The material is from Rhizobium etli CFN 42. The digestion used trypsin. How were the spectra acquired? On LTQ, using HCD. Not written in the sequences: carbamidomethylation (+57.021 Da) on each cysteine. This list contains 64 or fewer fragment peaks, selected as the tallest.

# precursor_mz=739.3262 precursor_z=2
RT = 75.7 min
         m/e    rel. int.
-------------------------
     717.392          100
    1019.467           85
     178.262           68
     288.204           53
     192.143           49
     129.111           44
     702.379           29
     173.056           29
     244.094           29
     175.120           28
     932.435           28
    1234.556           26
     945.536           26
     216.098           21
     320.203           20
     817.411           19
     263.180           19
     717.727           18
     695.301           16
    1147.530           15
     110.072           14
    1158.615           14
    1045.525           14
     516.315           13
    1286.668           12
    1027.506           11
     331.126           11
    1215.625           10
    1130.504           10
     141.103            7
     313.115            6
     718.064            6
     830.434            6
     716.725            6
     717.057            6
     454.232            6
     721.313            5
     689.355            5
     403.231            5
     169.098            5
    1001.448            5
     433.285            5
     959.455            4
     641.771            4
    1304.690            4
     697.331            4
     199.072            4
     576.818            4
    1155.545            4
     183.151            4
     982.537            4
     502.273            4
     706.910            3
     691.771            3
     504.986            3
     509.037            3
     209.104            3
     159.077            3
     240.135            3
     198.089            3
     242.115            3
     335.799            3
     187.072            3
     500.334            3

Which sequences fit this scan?
DGASQSDDGELDIR
Estimated probability: 0.99
Other contenders: none

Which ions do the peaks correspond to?
y1: 175.120
y2: 288.204
y3: 403.231
y4: 516.315
y6: 702.379
y7: 817.411
y8: 932.435
y9: 1019.467
y10: 1147.530
y11: 1234.556
b2: 173.056
b3: 244.094
b4: 331.126
y9-H2O: 1001.448
y10-NH3: 1130.504
b4-H2O: 313.115
a3: 216.098
int AS: 159.077
int GE: 187.072

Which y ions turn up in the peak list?
y1, y2, y3, y4, y6, y7, y8, y9, y10 and y11.

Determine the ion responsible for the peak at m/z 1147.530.
The peak at m/z 1147.530 is the ion y10, which here means the last 10 residues (QSDDGELDIR), charge 1+.

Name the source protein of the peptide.
Probable stress-induced OsmC-like protein (RHE_CH02411, Q2K7J7), residues 20 to 33.

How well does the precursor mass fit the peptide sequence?
Error +3.4 ppm vs. calculated m/z 739.3237.